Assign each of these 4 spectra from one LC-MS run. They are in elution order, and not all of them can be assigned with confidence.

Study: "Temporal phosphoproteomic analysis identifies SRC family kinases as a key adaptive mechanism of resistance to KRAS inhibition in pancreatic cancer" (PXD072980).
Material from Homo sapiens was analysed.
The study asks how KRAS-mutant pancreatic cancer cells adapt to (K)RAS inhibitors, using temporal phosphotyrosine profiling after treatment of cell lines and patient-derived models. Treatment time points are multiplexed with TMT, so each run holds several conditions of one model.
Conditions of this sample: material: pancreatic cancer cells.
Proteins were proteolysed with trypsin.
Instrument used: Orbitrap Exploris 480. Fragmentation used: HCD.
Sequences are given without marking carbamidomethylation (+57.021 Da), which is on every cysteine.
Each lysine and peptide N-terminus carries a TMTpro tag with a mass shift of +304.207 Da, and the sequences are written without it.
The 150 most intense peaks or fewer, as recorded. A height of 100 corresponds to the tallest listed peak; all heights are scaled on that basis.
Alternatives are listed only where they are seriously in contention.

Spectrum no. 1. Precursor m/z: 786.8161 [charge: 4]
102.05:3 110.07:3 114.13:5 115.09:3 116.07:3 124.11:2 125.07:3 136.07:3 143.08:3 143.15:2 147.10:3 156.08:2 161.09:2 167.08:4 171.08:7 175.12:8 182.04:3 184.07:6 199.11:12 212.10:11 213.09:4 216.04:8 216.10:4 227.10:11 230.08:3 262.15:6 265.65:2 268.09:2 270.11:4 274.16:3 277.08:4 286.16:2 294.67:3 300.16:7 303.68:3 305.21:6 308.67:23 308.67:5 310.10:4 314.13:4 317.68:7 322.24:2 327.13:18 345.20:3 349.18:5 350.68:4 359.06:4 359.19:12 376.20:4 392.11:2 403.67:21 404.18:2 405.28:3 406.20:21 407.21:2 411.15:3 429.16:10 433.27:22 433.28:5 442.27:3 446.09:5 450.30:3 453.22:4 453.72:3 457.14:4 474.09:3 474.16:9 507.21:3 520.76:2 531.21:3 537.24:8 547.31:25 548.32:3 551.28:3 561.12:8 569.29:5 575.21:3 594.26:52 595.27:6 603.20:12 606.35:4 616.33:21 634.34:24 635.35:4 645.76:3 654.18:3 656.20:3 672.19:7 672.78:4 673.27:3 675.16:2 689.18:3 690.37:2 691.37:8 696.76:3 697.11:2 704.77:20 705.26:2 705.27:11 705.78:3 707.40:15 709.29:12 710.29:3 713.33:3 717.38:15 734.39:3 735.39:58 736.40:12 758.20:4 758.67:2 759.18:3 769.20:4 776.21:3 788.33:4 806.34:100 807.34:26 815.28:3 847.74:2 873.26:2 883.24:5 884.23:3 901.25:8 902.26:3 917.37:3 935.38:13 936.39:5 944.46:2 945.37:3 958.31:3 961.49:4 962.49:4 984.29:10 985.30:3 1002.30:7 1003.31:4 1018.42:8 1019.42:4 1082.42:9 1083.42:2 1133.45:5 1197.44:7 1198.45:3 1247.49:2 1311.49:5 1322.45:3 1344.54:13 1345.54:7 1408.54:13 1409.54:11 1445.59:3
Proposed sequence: QNSTPESDY[Phospho]DNTPNDM[Oxidation]EPDGMGSSR
Reliability: likely, 80%
Other contenders: QNSTPESDYDNT[Phospho]PNDM[Oxidation]EPDGMGSSR [unlikely, 10%]; QNSTPES[Phospho]DYDNTPNDM[Oxidation]EPDGMGSSR [unlikely, 5%]
The site of the modification is ambiguous.
Annotation for the first candidate: [(175.12, "y1"), (262.15, "y2"), (349.18, "y3"), (406.20, "y4"), (537.24, "y5"), (594.26, "y6"), (709.29, "y7"), (806.34, "y8"), (403.67, "y8²⁺"), (935.38, "y9"), (1082.42, "y10"), (1197.44, "y11"), (1311.49, "y12"), (1408.54, "y13"), (704.77, "y13²⁺"), (433.27, "b1"), (547.31, "b2"), (634.34, "b3"), (735.39, "b4"), (961.49, "b6"), (917.37, "y9-H2O"), (1018.42, "y10-CH4SO"), (1133.45, "y11-CH4SO"), (1247.49, "y12-CH4SO"), (1344.54, "y13-CH4SO"), (672.78, "y13-CH4SO²⁺"), (1445.59, "y14-CH4SO"), (616.33, "b3-H2O"), (717.38, "b4-H2O"), (944.46, "b6-NH3"), (405.28, "a1"), (606.35, "a3"), (707.40, "a4"), (199.11, "internal TP"), (212.10, "internal PN"), (213.09, "internal PD"), (216.10, "internal NT"), (227.10, "internal PE"), (230.08, "internal DN"), (270.11, "internal PDG"), (277.08, "internal M[Oxidation]E"), (314.13, "internal PES"), (327.13, "internal PND"), (359.06, "internal DY[Phospho]"), (392.11, "internal DM[Oxidation]E"), (429.16, "internal PESD"), (446.09, "internal SDY[Phospho]"), (474.09, "internal DY[Phospho]D"), (474.16, "internal PNDM[Oxidation]"), (561.12, "internal SDY[Phospho]D"), (603.20, "internal PNDM[Oxidation]E"), (672.19, "internal PESDY[Phospho]"), (102.05, "immonium E"), (136.07, "immonium Y"), (216.04, "immonium Y(ph)"), (305.21, "tag ion"), (404.18, "y8²⁺ iso1"), (407.21, "y4 iso1"), (548.32, "b2 iso1"), (595.27, "y6 iso1"), (635.35, "b3 iso1"), (673.27, "y13-CH4SO²⁺ iso1"), (705.27, "y13²⁺ iso1"), (705.78, "y13²⁺ iso2"), (710.29, "y7 iso1"), (736.40, "b4 iso1"), (807.34, "y8 iso1"), (936.39, "y9 iso1"), (962.49, "b6 iso1"), (1019.42, "y10-CH4SO iso1"), (1083.42, "y10 iso1"), (1198.45, "y11 iso1"), (1345.54, "y13-CH4SO iso1"), (1409.54, "y13 iso1")]

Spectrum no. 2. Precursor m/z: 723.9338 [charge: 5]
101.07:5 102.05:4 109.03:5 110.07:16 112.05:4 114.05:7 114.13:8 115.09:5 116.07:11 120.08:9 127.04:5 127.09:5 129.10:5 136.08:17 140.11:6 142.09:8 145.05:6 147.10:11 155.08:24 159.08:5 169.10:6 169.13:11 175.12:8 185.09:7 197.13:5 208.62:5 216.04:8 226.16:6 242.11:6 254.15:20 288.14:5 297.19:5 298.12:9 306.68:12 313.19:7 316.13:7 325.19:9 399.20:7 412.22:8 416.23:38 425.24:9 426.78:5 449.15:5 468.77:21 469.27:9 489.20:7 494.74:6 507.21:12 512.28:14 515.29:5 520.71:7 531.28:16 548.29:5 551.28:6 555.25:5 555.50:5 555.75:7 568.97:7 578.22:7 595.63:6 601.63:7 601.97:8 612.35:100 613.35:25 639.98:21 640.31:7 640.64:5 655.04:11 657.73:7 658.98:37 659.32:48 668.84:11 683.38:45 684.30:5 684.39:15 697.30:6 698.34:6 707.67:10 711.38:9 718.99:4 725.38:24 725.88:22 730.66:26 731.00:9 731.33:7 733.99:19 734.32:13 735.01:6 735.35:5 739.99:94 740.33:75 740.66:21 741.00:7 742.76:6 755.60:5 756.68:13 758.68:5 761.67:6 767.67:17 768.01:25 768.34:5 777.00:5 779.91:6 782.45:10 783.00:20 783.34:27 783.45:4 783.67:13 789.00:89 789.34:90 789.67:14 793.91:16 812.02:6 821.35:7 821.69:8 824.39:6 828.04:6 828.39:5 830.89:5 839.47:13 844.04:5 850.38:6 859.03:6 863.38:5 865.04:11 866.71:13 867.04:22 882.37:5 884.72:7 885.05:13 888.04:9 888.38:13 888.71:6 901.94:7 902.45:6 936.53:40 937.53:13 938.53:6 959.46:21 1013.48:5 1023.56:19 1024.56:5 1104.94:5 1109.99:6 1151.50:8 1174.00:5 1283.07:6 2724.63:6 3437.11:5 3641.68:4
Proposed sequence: GGHHRPDSSTLHTDDGY[Phospho]M[Oxidation]PMSPGVAPVPSGR
Reliability: possible, 55%
Other contenders: GGHHRPDSSTLHTDDGY[Phospho]MPM[Oxidation]SPGVAPVPSGR [possible, 45%]
The site of the modification is ambiguous.
Annotation for the first candidate: [(175.12, "y1"), (416.23, "y4"), (208.62, "y4²⁺"), (515.29, "y5"), (612.35, "y6"), (306.68, "y6²⁺"), (683.38, "y7"), (782.45, "y8"), (839.47, "y9"), (936.53, "y10"), (468.77, "y10²⁺"), (1023.56, "y11"), (512.28, "y11²⁺"), (425.24, "b5²⁺"), (531.28, "b7²⁺"), (668.84, "b10²⁺"), (793.91, "b12²⁺"), (901.94, "b14²⁺"), (601.63, "b14³⁺"), (959.46, "b15²⁺"), (639.98, "b15³⁺"), (658.98, "b16³⁺"), (739.99, "b17³⁺"), (789.00, "b18³⁺"), (865.04, "b20³⁺"), (399.20, "y4-NH3"), (1174.00, "b18-H2O²⁺"), (127.09, "internal PG-CO"), (155.08, "internal PG"), (169.10, "internal AP"), (169.13, "internal PV-CO"), (185.09, "internal SP"), (197.13, "internal PV"), (242.11, "internal SPG"), (254.15, "internal PGV"), (298.12, "internal PMS-H2O"), (316.13, "internal PMS"), (325.19, "internal PGVA"), (110.07, "immonium H"), (136.08, "immonium Y"), (216.04, "immonium Y(ph)"), (469.27, "y10²⁺ iso1"), (601.97, "b14³⁺ iso1"), (613.35, "y6 iso1"), (640.31, "b15³⁺ iso1"), (640.64, "b15³⁺ iso2"), (659.32, "b16³⁺ iso1"), (684.39, "y7 iso1"), (740.33, "b17³⁺ iso1"), (740.66, "b17³⁺ iso2"), (741.00, "b17³⁺ iso3"), (783.45, "y8 iso1"), (789.34, "b18³⁺ iso1"), (789.67, "b18³⁺ iso2"), (902.45, "b14²⁺ iso1"), (937.53, "y10 iso1"), (938.53, "y10 iso2"), (1024.56, "y11 iso1")]

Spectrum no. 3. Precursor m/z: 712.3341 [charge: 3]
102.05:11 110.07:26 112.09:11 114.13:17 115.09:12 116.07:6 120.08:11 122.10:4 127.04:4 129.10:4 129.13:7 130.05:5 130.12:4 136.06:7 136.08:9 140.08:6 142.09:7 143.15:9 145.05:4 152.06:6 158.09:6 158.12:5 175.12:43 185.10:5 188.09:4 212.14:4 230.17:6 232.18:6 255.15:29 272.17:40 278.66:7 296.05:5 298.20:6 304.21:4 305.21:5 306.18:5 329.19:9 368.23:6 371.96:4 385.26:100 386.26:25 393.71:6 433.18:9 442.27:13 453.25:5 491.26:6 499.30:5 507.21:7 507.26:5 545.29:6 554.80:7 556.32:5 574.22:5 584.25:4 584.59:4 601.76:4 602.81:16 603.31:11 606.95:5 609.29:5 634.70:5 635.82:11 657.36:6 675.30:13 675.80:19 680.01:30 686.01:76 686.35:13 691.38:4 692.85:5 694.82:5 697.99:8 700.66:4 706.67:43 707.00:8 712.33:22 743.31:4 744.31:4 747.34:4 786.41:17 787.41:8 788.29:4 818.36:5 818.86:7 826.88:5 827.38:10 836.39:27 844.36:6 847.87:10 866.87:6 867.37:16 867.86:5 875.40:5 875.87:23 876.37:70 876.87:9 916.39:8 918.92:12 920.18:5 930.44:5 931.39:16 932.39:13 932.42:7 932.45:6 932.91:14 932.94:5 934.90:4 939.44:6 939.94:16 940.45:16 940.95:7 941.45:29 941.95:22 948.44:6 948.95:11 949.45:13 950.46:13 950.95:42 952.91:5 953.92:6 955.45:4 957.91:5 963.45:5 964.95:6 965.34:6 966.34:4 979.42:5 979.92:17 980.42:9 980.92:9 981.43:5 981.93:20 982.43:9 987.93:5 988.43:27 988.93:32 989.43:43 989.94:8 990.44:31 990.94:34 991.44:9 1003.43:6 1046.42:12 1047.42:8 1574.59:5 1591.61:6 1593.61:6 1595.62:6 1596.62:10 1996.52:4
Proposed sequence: HNTEFRDSTY[Phospho]DLPR
Reliability: probable, 95%
Annotation: [(175.12, "y1"), (272.17, "y2"), (385.26, "y3"), (743.31, "y5"), (844.36, "y6"), (931.39, "y7"), (1046.42, "y8"), (601.76, "y9²⁺"), (675.30, "y10²⁺"), (442.27, "b1"), (556.32, "b2"), (278.66, "b2²⁺"), (657.36, "b3"), (329.19, "b3²⁺"), (786.41, "b4"), (393.71, "b4²⁺"), (545.29, "b6²⁺"), (602.81, "b7²⁺"), (818.36, "b10²⁺"), (875.87, "b11²⁺"), (932.42, "b12²⁺"), (158.09, "y1-NH3"), (255.15, "y2-NH3"), (368.23, "y3-NH3"), (866.87, "b11-H2O²⁺"), (706.67, "parent-NH3³⁺"), (712.33, "parent³⁺"), (102.05, "immonium E"), (110.07, "immonium H"), (112.09, "immonium R-NH3"), (120.08, "immonium F"), (136.08, "immonium Y"), (305.21, "tag ion"), (129.13, "reporter ion"), (386.26, "y3 iso1"), (603.31, "b7²⁺ iso1"), (675.80, "y10²⁺ iso1"), (707.00, "parent-NH3³⁺ iso1"), (787.41, "b4 iso1"), (818.86, "b10²⁺ iso1"), (932.39, "y7 iso1"), (932.91, "b12²⁺ iso1"), (1047.42, "y8 iso1")]

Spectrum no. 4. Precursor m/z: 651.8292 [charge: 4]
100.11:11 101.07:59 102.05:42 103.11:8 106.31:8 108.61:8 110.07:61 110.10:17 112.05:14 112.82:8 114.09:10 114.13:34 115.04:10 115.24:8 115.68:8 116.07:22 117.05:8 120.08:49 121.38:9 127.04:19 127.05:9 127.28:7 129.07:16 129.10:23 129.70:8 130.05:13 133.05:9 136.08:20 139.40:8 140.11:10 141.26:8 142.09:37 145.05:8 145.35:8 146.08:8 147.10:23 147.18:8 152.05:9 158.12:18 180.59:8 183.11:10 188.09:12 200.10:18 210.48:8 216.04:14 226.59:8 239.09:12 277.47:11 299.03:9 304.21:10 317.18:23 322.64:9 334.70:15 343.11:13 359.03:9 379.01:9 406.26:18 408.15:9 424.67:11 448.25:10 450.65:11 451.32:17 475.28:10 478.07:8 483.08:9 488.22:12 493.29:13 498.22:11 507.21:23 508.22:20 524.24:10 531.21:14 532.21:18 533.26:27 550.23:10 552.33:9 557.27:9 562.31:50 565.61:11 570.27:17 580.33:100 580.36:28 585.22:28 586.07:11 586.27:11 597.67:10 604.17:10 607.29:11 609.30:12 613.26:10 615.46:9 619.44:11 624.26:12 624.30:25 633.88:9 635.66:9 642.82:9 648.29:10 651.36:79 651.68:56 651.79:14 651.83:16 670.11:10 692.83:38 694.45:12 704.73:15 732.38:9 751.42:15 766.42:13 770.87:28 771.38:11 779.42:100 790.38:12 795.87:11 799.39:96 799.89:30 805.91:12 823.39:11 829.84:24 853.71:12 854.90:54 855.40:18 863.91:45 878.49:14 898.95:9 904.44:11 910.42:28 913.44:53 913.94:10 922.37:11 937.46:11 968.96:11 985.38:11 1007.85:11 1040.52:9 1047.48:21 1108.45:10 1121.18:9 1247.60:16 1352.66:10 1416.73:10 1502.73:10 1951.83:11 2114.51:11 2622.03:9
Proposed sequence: TSSAQVEGGVHSLHSY[Phospho]EK
Reliability: confident, 99%
Annotation: [(451.32, "y1"), (580.36, "y2"), (823.39, "y3"), (910.42, "y4"), (1047.48, "y5"), (524.24, "y5²⁺"), (1247.60, "y7"), (624.30, "y7²⁺"), (692.83, "y8²⁺"), (770.87, "y10²⁺"), (799.39, "y11²⁺"), (533.26, "y11³⁺"), (863.91, "y12²⁺"), (913.44, "y13²⁺"), (609.30, "y13³⁺"), (406.26, "b1"), (493.29, "b2"), (580.33, "b3"), (779.42, "b5"), (878.49, "b6"), (790.38, "y11-H2O²⁺"), (854.90, "y12-H2O²⁺"), (904.44, "y13-H2O²⁺"), (968.96, "y14-NH3²⁺"), (475.28, "b2-H2O"), (562.31, "b3-H2O"), (552.33, "a3"), (751.42, "a5"), (651.83, "parent⁴⁺"), (200.10, "internal AQ"), (101.07, "immonium Q"), (102.05, "immonium E"), (110.07, "immonium H"), (136.08, "immonium Y"), (216.04, "immonium Y(ph)"), (771.38, "y10²⁺ iso1"), (799.89, "y11²⁺ iso1"), (855.40, "y12-H2O²⁺ iso1"), (913.94, "y13²⁺ iso1")]